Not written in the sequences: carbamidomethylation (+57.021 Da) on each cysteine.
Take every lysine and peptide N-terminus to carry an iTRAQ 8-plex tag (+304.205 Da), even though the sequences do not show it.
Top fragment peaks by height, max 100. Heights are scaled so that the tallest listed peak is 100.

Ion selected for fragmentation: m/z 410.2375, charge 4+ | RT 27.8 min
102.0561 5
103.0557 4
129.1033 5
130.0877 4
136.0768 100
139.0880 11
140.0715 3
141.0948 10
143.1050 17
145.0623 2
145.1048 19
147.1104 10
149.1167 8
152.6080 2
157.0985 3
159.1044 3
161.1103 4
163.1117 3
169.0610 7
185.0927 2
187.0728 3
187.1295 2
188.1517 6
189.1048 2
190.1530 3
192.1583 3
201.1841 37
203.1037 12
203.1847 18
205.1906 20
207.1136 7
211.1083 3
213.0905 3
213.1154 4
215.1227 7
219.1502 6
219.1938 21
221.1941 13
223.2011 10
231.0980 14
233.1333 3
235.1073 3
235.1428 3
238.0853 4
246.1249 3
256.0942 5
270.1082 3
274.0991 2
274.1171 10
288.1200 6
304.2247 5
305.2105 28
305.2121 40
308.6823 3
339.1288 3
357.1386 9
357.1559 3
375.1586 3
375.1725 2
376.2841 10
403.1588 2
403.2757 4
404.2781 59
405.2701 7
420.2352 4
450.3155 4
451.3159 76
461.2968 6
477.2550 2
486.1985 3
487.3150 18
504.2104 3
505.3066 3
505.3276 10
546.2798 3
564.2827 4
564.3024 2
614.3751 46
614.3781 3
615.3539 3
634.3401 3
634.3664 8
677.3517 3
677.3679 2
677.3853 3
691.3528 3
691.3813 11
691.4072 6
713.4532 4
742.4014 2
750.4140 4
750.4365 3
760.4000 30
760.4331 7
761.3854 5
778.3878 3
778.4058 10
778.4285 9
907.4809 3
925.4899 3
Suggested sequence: VTEGSFVYK
Conf.: 0.99
Competing matches: nothing close
Modified residues: only the fixed ones
Chemical formula: C62[13C]14H120N16[15N]2O21
Calculated monoisotopic mass: 1636.9286 Da
Mass error: -4.7 ppm
Explained intensity: 40%
Bonds covered: 8 of 8
Fragment ions: 136.08 Y immonium; 270.11 int(TEG-H2O); 288.12 int(TEG); 305.21 tag ion; 376.28 a1; 404.28 b1; 451.32 y1; 487.32 b2-H2O; 505.33 b2; 614.38 y2; 634.37 b3; 691.38 b4; 713.45 y3; 760.40 b5-H2O; 778.43 b5; 907.48 b6-H2O; 925.49 b6

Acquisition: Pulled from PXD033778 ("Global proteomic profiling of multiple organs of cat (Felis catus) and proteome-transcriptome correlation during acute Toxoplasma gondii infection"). The sample was prepared from Felis catus. Sample details: time: 7 days post-infection. Protease for the digest: trypsin. Data acquired on TripleTOF 5600.